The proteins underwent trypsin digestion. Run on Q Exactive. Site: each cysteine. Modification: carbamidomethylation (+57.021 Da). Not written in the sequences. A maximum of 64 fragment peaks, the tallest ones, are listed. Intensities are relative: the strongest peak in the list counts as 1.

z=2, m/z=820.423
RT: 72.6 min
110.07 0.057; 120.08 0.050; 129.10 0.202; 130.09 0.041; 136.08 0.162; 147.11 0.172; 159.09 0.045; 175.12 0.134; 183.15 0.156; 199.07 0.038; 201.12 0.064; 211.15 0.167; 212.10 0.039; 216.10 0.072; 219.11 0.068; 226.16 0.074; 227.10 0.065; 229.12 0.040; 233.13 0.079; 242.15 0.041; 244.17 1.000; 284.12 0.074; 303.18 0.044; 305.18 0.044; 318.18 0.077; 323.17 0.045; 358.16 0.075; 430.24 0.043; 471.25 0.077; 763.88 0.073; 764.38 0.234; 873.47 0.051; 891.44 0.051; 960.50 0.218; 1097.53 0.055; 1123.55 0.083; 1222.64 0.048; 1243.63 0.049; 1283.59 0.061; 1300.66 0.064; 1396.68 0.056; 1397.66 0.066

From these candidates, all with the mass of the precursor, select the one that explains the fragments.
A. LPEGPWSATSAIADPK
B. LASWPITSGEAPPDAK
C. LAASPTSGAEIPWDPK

A - LPEGPWSATSAIADPK.

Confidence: 0.99
Peak labels:
  147.11 y1+
  244.17 y2+
  430.24 y4+
  873.47 y9+
  960.50 y10+
  1243.63 y12+
  1300.66 y13+
  763.88 y15++
  211.15 b2+
  1097.53 b11+
  1396.68 b14+
  129.10 y1-H2O+
  130.09 y1-NH3+
  226.16 y2-H2O+
  183.15 a2+
  227.10 int(PE)
  284.12 int(PEG)
  159.09 immonium W